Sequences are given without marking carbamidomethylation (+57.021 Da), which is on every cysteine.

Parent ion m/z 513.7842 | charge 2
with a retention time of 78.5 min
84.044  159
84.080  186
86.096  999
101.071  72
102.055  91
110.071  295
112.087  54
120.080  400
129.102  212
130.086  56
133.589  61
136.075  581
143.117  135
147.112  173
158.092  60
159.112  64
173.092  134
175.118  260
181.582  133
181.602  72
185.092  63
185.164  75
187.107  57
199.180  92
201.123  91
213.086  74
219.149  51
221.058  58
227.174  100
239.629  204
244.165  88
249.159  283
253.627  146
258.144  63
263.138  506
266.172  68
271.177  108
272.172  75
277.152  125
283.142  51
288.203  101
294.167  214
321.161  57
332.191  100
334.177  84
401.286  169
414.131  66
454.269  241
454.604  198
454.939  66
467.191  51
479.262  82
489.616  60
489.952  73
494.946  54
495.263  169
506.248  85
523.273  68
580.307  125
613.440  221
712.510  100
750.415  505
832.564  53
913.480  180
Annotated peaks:
147.112: y1
332.191: y3
479.262: y4
580.307: y5
750.415: y7
913.480: y8
277.152: b2
334.177: b3
129.102: y1-H2O
130.086: y1-NH3
258.144: y2-NH3
249.159: a2
84.044: imm Q-NH3
84.080: imm K-NH3
86.096: imm L/I
101.071: imm Q
120.080: imm F
136.075: imm Y
Hits:
1. IYGLTFGQK [confident]
Mods: none; Molecular formula: C49H75N11O13; Backbone bonds with an ion: 7 of 8; From protein: Podocan (PODN, Q7Z5L7)

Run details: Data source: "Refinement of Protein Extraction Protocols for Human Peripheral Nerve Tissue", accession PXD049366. Sampled organism(s): Homo sapiens. Recorded for this sample: material: sural nerve tissue, fresh frozen; extract: RIPA buffer then 8 M urea, Bullet Blender; dose: 4700 µg tissue. Proteins were digested with trypsin. The instrument was Orbitrap Eclipse, and the fragmentation method was HCD.